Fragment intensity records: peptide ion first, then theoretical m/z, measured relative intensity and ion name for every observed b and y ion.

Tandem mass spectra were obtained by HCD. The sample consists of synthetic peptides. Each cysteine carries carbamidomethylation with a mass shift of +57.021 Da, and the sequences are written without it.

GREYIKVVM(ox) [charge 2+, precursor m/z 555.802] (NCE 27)
[
166.053 ... 86 y1
214.130 ... 4 b2
265.122 ... 100 y2
343.172 ... 2 b3
364.190 ... 13 y3
374.211 ... 8 b6++
423.745 ... 82 b7++
473.279 ... 83 b8++
492.285 ... 13 y4
506.236 ... 4 b4
605.369 ... 4 y5
619.320 ... 42 b5
747.415 ... 76 b6
768.432 ... 3 y6
846.483 ... 89 b7
897.475 ... 6 y7
945.552 ... 50 b8
]

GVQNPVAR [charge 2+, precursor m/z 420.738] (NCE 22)
[
157.097 ... 48 b2
175.119 ... 8 y1
221.642 ... 16 y4++
246.156 ... 16 y2
278.664 ... 1 y5++
285.156 ... 34 b3
342.693 ... 84 y6++
345.224 ... 5 y3
392.227 ... 3 y7++
399.199 ... 15 b4
442.277 ... 100 y4
496.251 ... 1 b5
556.320 ... 95 y5
595.320 ... 1 b6
666.357 ... 2 b7
684.379 ... 78 y6
]

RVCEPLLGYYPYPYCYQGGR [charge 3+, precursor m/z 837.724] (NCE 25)
[
417.220 ... 3 y4
434.739 ... 5 b7++
463.250 ... 21 b8++
500.719 ... 45 y8++
544.781 ... 29 b9++
580.284 ... 2 y5
582.251 ... 5 y9++
626.313 ... 11 b10++
630.777 ... 66 y10++
674.840 ... 6 b11++
712.309 ... 28 y11++
740.314 ... 4 y6
755.387 ... 10 b6
756.371 ... 5 b12++
868.471 ... 15 b7
903.378 ... 4 y7
925.492 ... 43 b8
1000.431 ... 74 y8
1088.556 ... 58 b9
1163.494 ... 10 y9
1251.619 ... 63 b10
1260.547 ... 100 y10
1423.610 ... 6 y11
1511.735 ... 13 b12
]

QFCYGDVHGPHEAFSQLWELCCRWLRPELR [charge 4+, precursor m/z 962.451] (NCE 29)
[
175.119 ... 33 y1
276.134 ... 43 b2
288.203 ... 74 y2
436.165 ... 22 b3
844.430 ... 11 y12++
850.423 ... 13 y19+++
896.109 ... 17 y20+++
928.460 ... 32 y21+++
937.469 ... 23 y13++
947.467 ... 100 y22+++
993.154 ... 33 y23+++
1026.176 ... 27 y24+++
1083.526 ... 44 y26+++
1101.557 ... 14 y16++
1137.880 ... 28 y27+++
1191.224 ... 44 y28+++
1275.131 ... 17 y19++
]

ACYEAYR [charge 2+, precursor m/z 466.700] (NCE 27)
[
175.119 ... 5 y1
232.075 ... 31 b2
338.182 ... 5 y2
351.166 ... 1 y5++
395.138 ... 2 b3
409.219 ... 16 y3
431.182 ... 13 y6++
524.181 ... 1 b4
538.262 ... 30 y4
701.325 ... 100 y5
861.356 ... 4 y6
]

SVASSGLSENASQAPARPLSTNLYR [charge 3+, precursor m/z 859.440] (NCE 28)
[
175.119 ... 3 y1
187.108 ... 25 b2
258.145 ... 15 b3
345.177 ... 6 b4
489.230 ... 2 b6
602.314 ... 3 b7
644.362 ... 15 y11++
679.881 ... 11 y12++
689.346 ... 3 b8
743.910 ... 5 y13++
787.426 ... 15 y14++
822.944 ... 10 y15++
879.966 ... 21 y16++
944.487 ... 26 y17++
963.526 ... 2 y8
988.003 ... 100 y18++
1044.545 ... 22 y19++
1073.056 ... 39 y20++
1116.572 ... 34 y21++
1160.088 ... 28 y22++
1195.607 ... 31 y23++
]

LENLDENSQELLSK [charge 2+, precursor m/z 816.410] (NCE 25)
[
147.113 ... 8 y1
234.145 ... 42 y2
243.134 ... 33 b2
347.229 ... 23 y3
357.177 ... 57 b3
460.313 ... 14 y4
470.261 ... 13 b4
585.288 ... 14 b5
589.356 ... 11 y5
638.325 ... 2 y11++
695.346 ... 26 y12++
714.330 ... 6 b6
717.414 ... 9 y6
759.868 ... 7 y13++
804.446 ... 22 y7
828.373 ... 3 b7
915.405 ... 3 b8
918.489 ... 35 y8
1043.464 ... 4 b9
1047.532 ... 38 y9
1162.559 ... 100 y10
1172.507 ... 7 b10
1275.643 ... 27 y11
1285.591 ... 7 b11
1389.686 ... 37 y12
1398.675 ... 6 b12
1518.728 ... 2 y13
]

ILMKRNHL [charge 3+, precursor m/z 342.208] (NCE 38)
[
132.102 ... 48 y1
269.161 ... 43 y2
383.204 ... 18 y3
399.724 ... 29 y6++
539.305 ... 37 y4
667.400 ... 83 y5
798.440 ... 100 y6
]

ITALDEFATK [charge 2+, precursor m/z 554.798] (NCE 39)
[
147.113 ... 44 y1
215.139 ... 71 b2
248.160 ... 100 y2
286.176 ... 10 b3
319.198 ... 93 y3
466.266 ... 98 y4
595.309 ... 62 y5
710.336 ... 83 y6
823.420 ... 68 y7
894.457 ... 88 y8
995.504 ... 60 y9
]

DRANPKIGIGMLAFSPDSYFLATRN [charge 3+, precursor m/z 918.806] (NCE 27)
[
133.061 ... 5 y1
272.135 ... 7 b2
289.162 ... 5 y2
343.172 ... 4 b3
390.210 ... 12 y3
398.227 ... 5 b7++
426.738 ... 7 b8++
457.215 ... 77 b4
461.247 ... 20 y4
483.280 ... 9 b9++
574.331 ... 16 y5
577.311 ... 17 b11++
592.291 ... 38 y10++
633.853 ... 33 b12++
635.807 ... 12 y11++
669.372 ... 56 b13++
682.363 ... 16 b6
721.399 ... 21 y6
742.906 ... 47 b14++
786.422 ... 76 b15++
795.447 ... 28 b7
884.462 ... 9 y7
892.462 ... 18 b17++
935.978 ... 5 b18++
965.553 ... 6 b9
971.495 ... 24 y8
1017.509 ... 6 b19++
1086.521 ... 6 y9
1147.586 ... 8 b21++
1149.601 ... 7 y21++
1153.615 ... 6 b11
1183.574 ... 100 y10
1270.606 ... 49 y11
1417.675 ... 31 y12
1488.712 ... 9 y13
]

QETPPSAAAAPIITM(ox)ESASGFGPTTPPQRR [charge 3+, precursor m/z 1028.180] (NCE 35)
[
175.119 ... 44 y1
258.108 ... 69 b2
359.156 ... 50 b3
607.325 ... 12 y11++
653.384 ... 16 y5
729.876 ... 31 y14++
974.981 ... 11 y18++
1080.049 ... 100 y20++
1115.568 ... 37 y21++
1151.086 ... 45 y22++
1186.605 ... 45 y23++
1222.124 ... 31 y24++
1265.640 ... 46 y25++
1314.166 ... 68 y26++
1362.692 ... 68 y27++
1413.216 ... 12 y28++
]

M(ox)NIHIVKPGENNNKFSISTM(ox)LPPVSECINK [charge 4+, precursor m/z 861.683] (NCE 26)
[
147.113 ... 2 y1
261.156 ... 4 y2
262.086 ... 4 b2
375.170 ... 5 b3
473.737 ... 4 y8++
512.229 ... 3 b4
522.263 ... 100 y9++
534.270 ... 3 y4
578.805 ... 2 y10++
625.313 ... 5 b5
625.322 ... 5 b11++
652.323 ... 2 y11++
663.313 ... 2 y5
682.343 ... 2 b12++
694.352 ... 2 y18+++
714.365 ... 2 b19+++
724.381 ... 7 b6
732.366 ... 2 y19+++
739.364 ... 4 b13++
750.345 ... 6 y6
763.377 ... 12 b20+++
801.072 ... 17 b21+++
803.412 ... 2 b14++
813.395 ... 2 y21+++
833.423 ... 6 b22+++
849.413 ... 4 y7
876.946 ... 4 b15++
946.466 ... 25 y8
977.004 ... 5 b17++
1020.520 ... 3 b18++
1043.519 ... 72 y9
1135.593 ... 3 b10
1144.562 ... 5 b20++
1156.603 ... 8 y10
1201.104 ... 12 b21++
]

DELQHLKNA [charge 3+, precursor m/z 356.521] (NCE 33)
[
204.098 ... 55 y2
245.077 ... 51 b2
291.672 ... 68 y5++
332.193 ... 100 y3
355.701 ... 21 y6++
412.243 ... 35 y7++
432.732 ... 6 b7++
445.277 ... 48 y4
582.336 ... 78 y5
710.394 ... 2 y6
]